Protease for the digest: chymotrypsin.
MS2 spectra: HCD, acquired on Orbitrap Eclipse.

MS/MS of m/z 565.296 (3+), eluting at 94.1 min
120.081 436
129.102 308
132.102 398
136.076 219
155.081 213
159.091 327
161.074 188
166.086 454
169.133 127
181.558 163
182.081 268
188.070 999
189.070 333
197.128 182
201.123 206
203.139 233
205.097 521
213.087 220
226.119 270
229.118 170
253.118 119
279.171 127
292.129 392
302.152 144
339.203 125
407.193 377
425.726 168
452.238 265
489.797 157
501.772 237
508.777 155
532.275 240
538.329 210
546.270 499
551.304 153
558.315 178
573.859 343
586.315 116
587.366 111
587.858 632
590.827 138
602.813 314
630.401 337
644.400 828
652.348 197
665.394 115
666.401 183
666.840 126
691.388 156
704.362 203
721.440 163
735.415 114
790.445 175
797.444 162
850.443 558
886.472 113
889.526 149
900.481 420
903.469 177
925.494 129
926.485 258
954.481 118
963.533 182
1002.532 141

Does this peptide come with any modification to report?
No, none to report.

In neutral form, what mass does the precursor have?
1692.866 Da [(m/z − 1.00728) × 3].

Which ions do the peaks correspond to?
205.10,y1
292.13,y2
590.83,y10++
189.07,b2
302.15,b3
954.48,b9
546.27,b10++
602.81,b11++
652.35,b12++
161.07,a2
159.09,imm(W)

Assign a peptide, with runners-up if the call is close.
  GMLPDPKNTHIVVSW (prob. 99%)

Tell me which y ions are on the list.
y1, y2 and y10.

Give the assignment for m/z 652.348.
The ion observed at m/z 652.348 is b12++. It represents the first 12 residues (GMLPDPKNTHIV), charge 2+.

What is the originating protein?
ADP/ATP translocase 3 (SLC25A6, P12236), residues 200 to 214.

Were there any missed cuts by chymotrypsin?
No.